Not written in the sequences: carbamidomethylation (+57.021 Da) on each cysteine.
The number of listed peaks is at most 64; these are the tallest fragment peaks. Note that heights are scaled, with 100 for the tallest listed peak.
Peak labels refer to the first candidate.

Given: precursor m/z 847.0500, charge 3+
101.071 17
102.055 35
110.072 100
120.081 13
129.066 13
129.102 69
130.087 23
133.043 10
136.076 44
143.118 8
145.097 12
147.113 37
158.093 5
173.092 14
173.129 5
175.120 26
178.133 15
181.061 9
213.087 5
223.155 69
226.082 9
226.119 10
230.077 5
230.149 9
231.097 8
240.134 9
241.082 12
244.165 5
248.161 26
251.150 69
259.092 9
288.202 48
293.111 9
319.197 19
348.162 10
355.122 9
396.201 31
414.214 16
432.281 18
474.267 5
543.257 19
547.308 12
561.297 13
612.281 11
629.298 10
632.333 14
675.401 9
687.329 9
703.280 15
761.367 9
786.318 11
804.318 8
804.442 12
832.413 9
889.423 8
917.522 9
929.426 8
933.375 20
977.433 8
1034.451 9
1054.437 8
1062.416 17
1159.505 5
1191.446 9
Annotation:
- 102.055: immonium E
- 110.072: immonium H
- 129.102: y1-H2O
- 130.087: y1-NH3
- 133.043: immonium C(cam)
- 136.076: immonium Y
- 145.097: internal AT-CO
- 147.113: y1
- 173.092: internal AT
- 213.087: internal TE-H2O
- 223.155: a2
- 230.077: internal ND
- 230.149: y2-H2O
- 231.097: internal TE
- 241.082: internal EE-H2O
- 248.161: y2
- 251.150: b2
- 259.092: internal EE
- 293.111: internal YE
- 319.197: y3
- 396.201: b3-H2O
- 414.214: b3
- 432.281: y4
- 543.257: b4
- 547.308: y5
- 675.401: y6
- 703.280: b5
- 786.318: b6-H2O
- 804.442: y7
- 917.522: y8
- 933.375: b7
- 1054.437: y18-NH3 2+
- 1062.416: b8
- 1191.446: b9
Candidates: {"HLYECTEEENDNSLEKDIATK selected as M+1": "90%"}
Mods: only the fixed ones
Molecular formula: C105H164N28O43S
Explained intensity: 70%
Bonds covered: 15 of 20
Protein match: GATOR2 complex protein MIOS (MIOS, Q9NXC5)
Protein positions: 373-393
Species: Homo sapiens
Measured neutral mass: 2538.128 Da (M+1 peak)
Order not shown by the fragments: H1-L2, T6-E7, N10-S13

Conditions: The origin of the sample is Homo sapiens. The sample: strain: HUVEC (primary human umbilical vein endothelial cells); material: endothelial cells; treatment: interleukin 1-beta; extract: nuclear protein fraction; method: label-free DDA, Q Exactive. enzyme=trypsin. The fragmentation method was HCD.